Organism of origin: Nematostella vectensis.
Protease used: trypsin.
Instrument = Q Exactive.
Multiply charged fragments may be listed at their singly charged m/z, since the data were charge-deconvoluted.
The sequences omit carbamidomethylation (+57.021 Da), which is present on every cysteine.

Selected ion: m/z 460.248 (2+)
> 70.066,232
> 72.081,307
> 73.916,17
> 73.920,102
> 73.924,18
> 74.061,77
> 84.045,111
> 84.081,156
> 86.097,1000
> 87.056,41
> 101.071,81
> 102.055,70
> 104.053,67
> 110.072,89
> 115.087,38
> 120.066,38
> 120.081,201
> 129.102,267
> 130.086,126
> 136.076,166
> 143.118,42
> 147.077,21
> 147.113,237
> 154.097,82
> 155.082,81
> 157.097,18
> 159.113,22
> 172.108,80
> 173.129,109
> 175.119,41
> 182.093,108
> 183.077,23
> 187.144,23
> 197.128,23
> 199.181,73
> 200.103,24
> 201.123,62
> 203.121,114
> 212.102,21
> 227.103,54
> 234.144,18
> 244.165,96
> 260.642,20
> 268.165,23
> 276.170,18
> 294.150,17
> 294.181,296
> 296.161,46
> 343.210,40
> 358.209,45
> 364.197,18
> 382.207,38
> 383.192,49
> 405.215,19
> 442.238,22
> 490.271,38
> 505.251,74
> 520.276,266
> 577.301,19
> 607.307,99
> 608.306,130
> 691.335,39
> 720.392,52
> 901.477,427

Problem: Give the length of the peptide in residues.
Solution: 8 residues.

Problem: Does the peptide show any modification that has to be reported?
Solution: None to report.

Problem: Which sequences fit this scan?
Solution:
  QALSPEFK, probability 98%

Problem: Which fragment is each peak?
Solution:
147.113,y1
294.181,y2
520.276,y4
260.642,y4++
607.307,y5
720.392,y6
200.103,b2
129.102,y1-H2O
130.086,y1-NH3
276.170,y2-H2O
405.215,y3-H2O
182.093,b2-H2O
183.077,b2-NH3
296.161,b3-NH3
382.207,b4-H2O
383.192,b4-NH3
608.306,b6-H2O
101.071,a1
172.108,a2
173.129,internal LS-CO
201.123,internal LS
227.103,internal PE
70.066,imm(P)
84.045,imm(E-H2O)
84.081,imm(K-NH3)
86.097,imm(L/I)
102.055,imm(E)
120.081,imm(F)

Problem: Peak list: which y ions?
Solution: y1, y2, y4, y5 and y6.

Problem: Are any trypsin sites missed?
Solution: Count: 0.

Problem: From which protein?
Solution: glycine hydroxymethyltransferase (NEMVEDRAFT_v1g184037, A7S060), residues 331 to 338.